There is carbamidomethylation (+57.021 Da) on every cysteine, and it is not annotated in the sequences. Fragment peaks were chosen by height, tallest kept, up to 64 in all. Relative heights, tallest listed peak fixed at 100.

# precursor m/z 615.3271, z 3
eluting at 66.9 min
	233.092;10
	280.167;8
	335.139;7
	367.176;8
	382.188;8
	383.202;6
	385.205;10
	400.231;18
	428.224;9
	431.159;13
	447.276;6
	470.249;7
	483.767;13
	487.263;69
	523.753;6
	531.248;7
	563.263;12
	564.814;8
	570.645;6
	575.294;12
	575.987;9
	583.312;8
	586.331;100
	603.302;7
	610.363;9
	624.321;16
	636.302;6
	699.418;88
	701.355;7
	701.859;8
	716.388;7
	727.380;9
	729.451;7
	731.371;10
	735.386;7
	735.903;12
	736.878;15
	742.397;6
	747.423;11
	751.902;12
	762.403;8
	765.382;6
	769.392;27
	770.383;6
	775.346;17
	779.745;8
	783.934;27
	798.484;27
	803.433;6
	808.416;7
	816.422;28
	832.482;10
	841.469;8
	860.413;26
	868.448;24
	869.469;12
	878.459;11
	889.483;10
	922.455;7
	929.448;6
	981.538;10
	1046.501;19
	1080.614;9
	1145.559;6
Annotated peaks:
383.202	y3-NH3
400.231	y3
431.159	DEW internal
470.249	b4-H2O
487.263	y4
523.753	b8++
583.312	PLKDE internal
586.331	y5
699.418	y6
731.371	b6
762.403	b13-H2O++
769.392	PLKDEW internal
783.934	y13++
798.484	y7
860.413	b7
1046.501	b8
1145.559	b9
Suggested sequence: YNPLKDEWVLVSPQR
Estimated confidence: confident
Also possible: none found
Modifications: none | Intensity explained: 51% | Measured neutral mass: 1842.959 Da | Stretches of unproven order: Y1-N2, P3-D6, P13-R15

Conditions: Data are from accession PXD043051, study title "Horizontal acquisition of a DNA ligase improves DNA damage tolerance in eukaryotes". Sample source (organism): Adineta vaga. Conditions of this sample: material: whole animal soluble protein extract. Digestion enzyme: trypsin. Run on timsTOF Pro.